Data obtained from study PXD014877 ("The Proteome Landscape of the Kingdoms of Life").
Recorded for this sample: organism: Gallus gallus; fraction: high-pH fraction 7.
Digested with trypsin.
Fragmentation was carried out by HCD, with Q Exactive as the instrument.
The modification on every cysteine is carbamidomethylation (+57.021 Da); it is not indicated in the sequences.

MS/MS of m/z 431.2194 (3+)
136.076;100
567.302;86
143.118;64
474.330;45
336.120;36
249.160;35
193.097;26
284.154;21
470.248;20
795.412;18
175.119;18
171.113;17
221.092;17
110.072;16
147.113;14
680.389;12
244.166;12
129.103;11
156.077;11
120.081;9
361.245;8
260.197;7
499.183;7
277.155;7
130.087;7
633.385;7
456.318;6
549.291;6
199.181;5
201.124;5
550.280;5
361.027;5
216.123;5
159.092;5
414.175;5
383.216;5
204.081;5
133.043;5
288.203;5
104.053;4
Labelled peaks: 175.119 [y1], 383.216 [y3], 470.248 [y4], 567.302 [y5], 284.154 [y5^2+], 680.389 [y6], 795.412 [y7], 277.155 [b2], 549.291 [y5-18], 550.280 [y5-17], 249.160 [a2], 193.097 [internal-YG-28], 221.092 [internal-YG], 336.120 [internal-GYD], 499.183 [internal-YGYD], 110.072 [imm(H)], 136.076 [imm(Y)]
Top hit: LYGYDLPSAHR (confidence 0.99)
Modifications: none | Formula: C59H86N16O17 | Calculated mass: 1290.6357 Da | Matched intensity: 62% | Bond coverage: 7 of 10 | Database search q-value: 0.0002 | Measured neutral mass: 1290.636 Da | Order not shown by the fragments: L1-Y2, G3-Y4, A9-H10